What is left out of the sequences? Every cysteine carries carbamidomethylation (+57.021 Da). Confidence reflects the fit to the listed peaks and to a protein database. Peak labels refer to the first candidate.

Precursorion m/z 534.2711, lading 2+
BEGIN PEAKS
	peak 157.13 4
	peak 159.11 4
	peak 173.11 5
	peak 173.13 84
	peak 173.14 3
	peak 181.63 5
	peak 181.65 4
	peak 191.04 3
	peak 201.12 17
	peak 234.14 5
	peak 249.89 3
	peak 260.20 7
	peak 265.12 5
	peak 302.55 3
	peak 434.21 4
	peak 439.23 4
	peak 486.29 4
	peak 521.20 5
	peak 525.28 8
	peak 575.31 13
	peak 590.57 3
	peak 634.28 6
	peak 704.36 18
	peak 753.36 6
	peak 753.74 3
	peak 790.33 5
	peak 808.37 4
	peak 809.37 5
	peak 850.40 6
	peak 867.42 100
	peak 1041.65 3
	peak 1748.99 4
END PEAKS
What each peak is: 173.13 [a2] | 201.12 [b2] | 234.14 [y2] | 434.21 [y7++] | 575.31 [y5] | 704.36 [y6] | 867.42 [y7]
Potential peptides:
- TVYENNLSK, firm, 99%
Modifications: none
Theoretical neutral mass: 1066.5295 Da
Error: -1.7 ppm
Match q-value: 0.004
Species: Saccharomyces cerevisiae
Neutral mass: 1066.528 Da

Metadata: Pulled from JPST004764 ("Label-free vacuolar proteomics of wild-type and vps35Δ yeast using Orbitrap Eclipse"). Organism of origin: Saccharomyces cerevisiae. enzyme=trypsin. Run on Orbitrap Eclipse, fragmented with HCD.